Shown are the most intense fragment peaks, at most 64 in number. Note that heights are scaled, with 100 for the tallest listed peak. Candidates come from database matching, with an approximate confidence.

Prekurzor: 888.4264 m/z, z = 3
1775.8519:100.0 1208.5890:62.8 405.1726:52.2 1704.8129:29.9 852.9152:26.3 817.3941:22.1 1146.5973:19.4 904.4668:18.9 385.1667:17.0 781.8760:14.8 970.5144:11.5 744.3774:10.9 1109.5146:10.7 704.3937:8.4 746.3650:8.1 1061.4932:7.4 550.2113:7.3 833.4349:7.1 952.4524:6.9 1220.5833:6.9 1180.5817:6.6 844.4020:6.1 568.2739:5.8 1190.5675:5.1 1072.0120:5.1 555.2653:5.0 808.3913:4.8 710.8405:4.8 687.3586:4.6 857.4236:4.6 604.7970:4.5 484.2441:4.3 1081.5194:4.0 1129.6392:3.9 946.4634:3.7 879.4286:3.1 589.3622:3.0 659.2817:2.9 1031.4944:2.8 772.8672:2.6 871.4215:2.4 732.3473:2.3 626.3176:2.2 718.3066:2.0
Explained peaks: b17 = 1775.8519 | b10 = 1208.5890 | y4 = 405.1726 | b16 = 1704.8129 | b16++ = 852.9152 | b15++ = 817.3941 | b14++ = 781.8760 | b7 = 744.3774 | b9 = 1109.5146 | b13++ = 746.3650 | b10-H2O = 1190.5675 | b9++ = 555.2653 | b15-H2O++ = 808.3913 | b12++ = 710.8405 | b6 = 687.3586 | b10++ = 604.7970 | int. PSEAV = 484.2441 | a9 = 1081.5194 | b8 = 946.4634 | b17-H2O++ = 879.4286 | b14-H2O++ = 772.8672
Leading candidate: AVEIHHGW(+15.99)YVPDAAAAAPSEAVPM(+15.99)AA (very low)
Measured neutral mass: 2662.257 Da

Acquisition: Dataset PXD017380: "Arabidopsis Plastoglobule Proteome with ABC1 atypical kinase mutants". Taxonomy: Arabidopsis thaliana. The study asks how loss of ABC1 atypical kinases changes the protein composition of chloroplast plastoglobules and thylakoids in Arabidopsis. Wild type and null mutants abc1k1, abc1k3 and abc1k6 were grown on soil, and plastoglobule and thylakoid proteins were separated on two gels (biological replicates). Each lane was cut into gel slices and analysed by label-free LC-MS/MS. Recorded for this sample: strain: Col-0; time: 2.5 weeks growth; medium: soil, 16 hour photoperiod. Digested with trypsin. Instrument used: Q Exactive.